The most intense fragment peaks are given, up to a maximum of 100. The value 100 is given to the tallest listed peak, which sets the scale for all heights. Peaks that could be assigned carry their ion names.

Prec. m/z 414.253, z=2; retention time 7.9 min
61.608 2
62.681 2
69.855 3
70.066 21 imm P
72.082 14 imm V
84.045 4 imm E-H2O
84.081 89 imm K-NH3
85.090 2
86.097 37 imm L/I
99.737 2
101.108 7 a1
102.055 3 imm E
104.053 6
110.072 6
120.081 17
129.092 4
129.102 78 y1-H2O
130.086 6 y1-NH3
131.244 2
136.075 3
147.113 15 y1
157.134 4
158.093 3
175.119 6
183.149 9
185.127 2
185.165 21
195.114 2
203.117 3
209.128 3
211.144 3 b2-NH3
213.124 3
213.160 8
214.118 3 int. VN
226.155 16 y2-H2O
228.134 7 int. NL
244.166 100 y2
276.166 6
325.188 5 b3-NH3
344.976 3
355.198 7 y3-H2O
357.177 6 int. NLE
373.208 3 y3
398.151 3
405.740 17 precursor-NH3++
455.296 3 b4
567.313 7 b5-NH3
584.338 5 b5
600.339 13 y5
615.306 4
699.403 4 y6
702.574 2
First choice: KVNLEPK - 0.98
Modified residues: none | Calculated monoisotopic mass: 826.4913 Da | Cleavages seen: 5 of 6 | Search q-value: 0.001 | Measured neutral mass: 826.491 Da

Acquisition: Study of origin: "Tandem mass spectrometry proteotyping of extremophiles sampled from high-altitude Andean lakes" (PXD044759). Sample details: organism: unclassified Chromatiaceae bacterium; strain: isolate SS13; material: cells. Proteins were proteolysed with trypsin. These spectra were measured on Q Exactive HF.